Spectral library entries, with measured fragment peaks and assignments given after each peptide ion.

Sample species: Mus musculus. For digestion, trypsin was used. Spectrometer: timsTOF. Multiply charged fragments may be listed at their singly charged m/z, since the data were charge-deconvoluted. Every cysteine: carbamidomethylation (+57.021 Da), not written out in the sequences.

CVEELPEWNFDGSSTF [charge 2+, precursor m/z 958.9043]
133.043 24 a1
136.075 66
138.055 25
141.102 20
143.081 15
143.117 27
147.112 22
152.056 38
155.081 11
159.091 42 imm. W
161.091 10
166.086 31 y1
169.096 22
169.133 29
175.118 20
183.149 31
185.092 19
185.164 15
187.144 16
189.086 28
197.128 27
199.107 20
199.180 10
200.139 16
201.123 26
204.086 20
211.143 25
212.103 31
215.139 35
216.097 11
226.117 26
227.102 47
228.133 24
229.118 29
232.111 91 a2
240.134 16
242.149 16
243.132 10
249.122 20 y2-H2O
259.092 34
260.107 61 b2
267.133 44 y2
282.142 17
286.175 24
318.145 16
354.166 15 y3
358.160 10 int. VEE
372.177 26 int. EEL
389.147 72 b3
413.179 22 int. PEW
499.232 13
518.190 100 b4
527.223 32 int. PEWN
545.291 15
556.251 9
603.282 22 a5
631.267 35 b5
646.290 8
674.290 26 int. PEWNF
789.315 36 int. PEWNFD
857.368 11 b7
933.377 10
1210.571 12
1286.533 24 y11
Confidence: 99%